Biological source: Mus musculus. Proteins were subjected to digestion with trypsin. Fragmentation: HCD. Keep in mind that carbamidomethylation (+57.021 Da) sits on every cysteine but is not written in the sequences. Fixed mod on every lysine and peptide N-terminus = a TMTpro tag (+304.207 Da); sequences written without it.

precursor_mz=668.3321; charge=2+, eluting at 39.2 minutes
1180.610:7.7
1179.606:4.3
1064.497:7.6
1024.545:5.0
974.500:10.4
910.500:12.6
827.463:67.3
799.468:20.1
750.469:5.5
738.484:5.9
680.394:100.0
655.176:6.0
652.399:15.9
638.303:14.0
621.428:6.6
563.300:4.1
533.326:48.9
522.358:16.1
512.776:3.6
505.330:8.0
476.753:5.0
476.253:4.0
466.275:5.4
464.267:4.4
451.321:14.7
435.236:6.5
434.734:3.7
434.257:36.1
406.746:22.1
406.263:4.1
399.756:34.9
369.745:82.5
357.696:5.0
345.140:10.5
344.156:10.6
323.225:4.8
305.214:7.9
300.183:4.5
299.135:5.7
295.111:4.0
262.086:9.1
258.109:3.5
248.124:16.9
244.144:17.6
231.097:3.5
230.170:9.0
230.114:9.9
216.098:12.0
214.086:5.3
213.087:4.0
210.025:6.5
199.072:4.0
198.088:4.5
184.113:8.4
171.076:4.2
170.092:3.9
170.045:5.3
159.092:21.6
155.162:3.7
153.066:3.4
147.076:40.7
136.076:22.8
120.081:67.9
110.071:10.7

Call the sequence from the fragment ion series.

The neutral mass calculated from the precursor m/z 668.3321 and charge 2+ is 1334.650 Da.

b series | from N-terminus | start H+ (1.007):
b1 434.257: +433.250 = E with the terminal +304.21
b2 533.326: +99.069 = V
b3 680.394: +147.068 = F
b4 827.463: +147.069 = F
b5 974.500: +147.037 = M(+15.99)
Mass difference, last b ion to MH+ minus H2O: 343.15 = a stretch that the mass alone does not identify

Partial sequence: EVFFM[Oxidation]<gap 343.15>.

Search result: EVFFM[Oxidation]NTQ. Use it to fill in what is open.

- NTQ: calculated 343.149, observed 343.15
Total: 1334.650 Da calculated, 1334.650 Da from the precursor.

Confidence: high
Matched peaks: immonium F 120.08 | y(1) 147.08 | internal NT-H2O 198.09 | internal NT 216.10 | y(2)-H2O 230.11 | y(2)-NH3 231.10 | y(2) 248.12 | internal M[Oxidation]N 262.09 | internal FM[Oxidation] 295.11 | tag ion 305.21 | y(3)-H2O 344.16 | y(3)-NH3 345.14 | a(1) 406.26 | b(1) 434.26 | a(2) 505.33 | b(2) 533.33 | a(3) 652.40 | b(3) 680.39 | a(4) 799.47 | b(4) 827.46 | b(5)-CH4SO 910.50 | b(5) 974.50 | b(6)-CH4SO 1024.55